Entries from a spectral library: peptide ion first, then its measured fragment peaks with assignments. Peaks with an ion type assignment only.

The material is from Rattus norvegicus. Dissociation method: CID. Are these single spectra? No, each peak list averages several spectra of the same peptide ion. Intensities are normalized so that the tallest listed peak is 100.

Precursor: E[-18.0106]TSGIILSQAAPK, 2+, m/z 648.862
240.1330	4 [int. AAP],
244.1670	20 [y2],
272.1330	3 [a3],
282.1000	4 [b3-H2O],
315.2000	8 [y3],
339.1330	12 [b4-H2O],
357.1330	19 [b4],
442.2330	31 [a5],
452.2000	10 [b5-H2O],
470.2330	34 [b5],
514.3000	11 [y5],
583.3000	25 [b6],
601.3330	45 [y6],
696.4000	20 [b7],
714.4000	71 [y7],
809.4670	20 [y8-H2O],
827.5000	100 [y8],
940.5670	8 [y9]
P(correct): 99%

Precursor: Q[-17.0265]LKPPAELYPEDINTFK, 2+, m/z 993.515
129.1000	20 [y1-H2O],
228.1330	4 [int. IN],
342.1330	18 [int. PED],
395.2000	21 [int. PPAE],
411.2330	10 [int. PAEL],
450.2670	23 [b4],
618.3670	15 [b6],
622.3670	29 [y5],
747.4000	17 [b7],
817.4000	100 [y14^2],
860.5000	24 [b8],
963.5000	57 [y8],
1023.5670	42 [b9],
1126.5670	31 [y9],
1239.6331	25 [y10],
1364.6670	24 [b12],
1368.6670	15 [y11],
1439.7000	14 [y12],
1477.7670	12 [b13],
1536.7670	24 [y13],
1633.8000	23 [y14]
P(correct): 99%